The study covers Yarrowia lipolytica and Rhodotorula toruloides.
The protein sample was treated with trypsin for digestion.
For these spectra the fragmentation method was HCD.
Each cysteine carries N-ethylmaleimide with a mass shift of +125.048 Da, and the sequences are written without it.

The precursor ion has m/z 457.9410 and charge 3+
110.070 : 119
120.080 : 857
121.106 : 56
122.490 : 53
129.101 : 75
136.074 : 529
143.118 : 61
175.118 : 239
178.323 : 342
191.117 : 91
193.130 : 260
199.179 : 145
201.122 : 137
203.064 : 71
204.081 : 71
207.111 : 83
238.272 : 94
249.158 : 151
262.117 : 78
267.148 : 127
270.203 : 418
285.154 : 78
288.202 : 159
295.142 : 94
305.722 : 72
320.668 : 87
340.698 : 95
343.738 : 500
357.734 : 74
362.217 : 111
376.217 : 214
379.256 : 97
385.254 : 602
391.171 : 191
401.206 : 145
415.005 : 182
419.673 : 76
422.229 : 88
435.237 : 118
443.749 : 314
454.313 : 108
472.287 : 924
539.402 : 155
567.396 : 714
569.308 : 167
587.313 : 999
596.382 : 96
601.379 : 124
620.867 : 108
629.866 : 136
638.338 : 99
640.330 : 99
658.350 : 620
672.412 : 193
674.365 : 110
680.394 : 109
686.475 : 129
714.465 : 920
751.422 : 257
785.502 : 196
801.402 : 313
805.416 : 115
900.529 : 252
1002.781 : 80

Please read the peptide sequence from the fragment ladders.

For precursor m/z 457.9410 and charge 3+: neutral mass 1370.801 Da.

y series, read from the C-terminus, starting from water plus a proton (19.018):
y1 175.118: +156.100 = R
y2 288.202: +113.084 = L/I
y3 385.254: +97.052 = P
y4 472.287: +87.033 = S
y5 587.313: +115.026 = D
y6 658.350: +71.037 = A
y7 805.416: +147.066 = F
From the end of the y ladder to the whole peptide (MH+): 566.39 = an unresolved gap

b series (read from the N-terminus; start 1.007, a proton):
b ion 454.313: +453.306 = an unresolved gap
b ion 567.396: +113.083 = L/I
b ion 714.465: +147.069 = F
b ion 785.502: +71.037 = A
b ion 900.529: +115.027 = D

The steps fix [453.306]LFADSPLR, where a mass stands for residues that they leave open. Any L could be I.

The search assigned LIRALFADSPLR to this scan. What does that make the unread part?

453.306 = LIRA (calculated 453.306)
Whole peptide: calculated 1370.803 Da, measured 1370.801.

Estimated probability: 99%
Matched peaks: 587.313 [y5] | 472.287 [y4] | 714.465 [b6] | 120.080 [F immonium] | 567.396 [b5] | 658.350 [y6] | 385.254 [y3] | 193.130 [y3++] | 900.529 [b8] | 175.118 [y1] | 785.502 [b7] | 569.308 [y5-H2O] | 288.202 [y2] | 539.402 [a5] | 199.179 [a2] | 629.866 [y11++] | 805.416 [y7] | 454.313 [b4] | 285.154 [y5-H2O++] | 357.734 [b6++] | 203.064 [DS internal]